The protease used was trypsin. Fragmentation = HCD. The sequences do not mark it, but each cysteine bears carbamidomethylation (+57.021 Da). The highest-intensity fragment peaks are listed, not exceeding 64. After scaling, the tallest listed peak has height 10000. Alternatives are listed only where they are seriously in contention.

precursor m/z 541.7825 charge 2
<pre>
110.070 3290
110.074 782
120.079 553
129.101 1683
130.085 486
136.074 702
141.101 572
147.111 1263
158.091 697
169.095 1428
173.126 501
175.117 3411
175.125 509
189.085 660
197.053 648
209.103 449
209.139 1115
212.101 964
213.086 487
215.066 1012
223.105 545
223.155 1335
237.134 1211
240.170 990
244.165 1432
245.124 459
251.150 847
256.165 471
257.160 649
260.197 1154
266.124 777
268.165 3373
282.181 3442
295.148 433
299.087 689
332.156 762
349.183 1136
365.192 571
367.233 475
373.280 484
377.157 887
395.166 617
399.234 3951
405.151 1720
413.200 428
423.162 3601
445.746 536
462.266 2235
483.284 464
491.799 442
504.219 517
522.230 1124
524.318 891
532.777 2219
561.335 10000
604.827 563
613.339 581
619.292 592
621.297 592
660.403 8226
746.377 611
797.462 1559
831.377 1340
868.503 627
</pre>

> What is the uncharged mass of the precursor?
A neutral mass of 1081.550 Da follows from (m/z − 1.00728) × 2.

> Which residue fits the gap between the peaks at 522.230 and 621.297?
It works out to 99.067, which fits valine (V) (residue mass 99.068).

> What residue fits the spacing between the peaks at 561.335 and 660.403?
Gap: 99.068 | Match: valine (V) | Residue mass: 99.068

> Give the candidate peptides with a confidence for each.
{"[Acetyl]-DGAHVVISSR": "high"}

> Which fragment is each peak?
y5 = 561.335 | y6 = 660.403 | y7++ = 399.234 | b4 = 423.162 | y1 = 175.117 | imm(H) = 110.070 | y4 = 462.266 | p-H2O++ = 532.777 | b4-H2O = 405.151 | y7 = 797.462 | internal-HV = 237.134 | y3 = 349.183 | b5 = 522.230 | internal-HV-CO = 209.139 | b2 = 215.066 | internal-GAH = 266.124 | y3-NH3 = 332.156 | y1-NH3 = 158.091 | b2-H2O = 197.053 | y8 = 868.503 | a4 = 395.166 | b6 = 621.297 | internal-GAHV = 365.192 | b5-H2O = 504.219 | y2-NH3 = 245.124 | internal-AH = 209.103

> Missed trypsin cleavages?
No, none.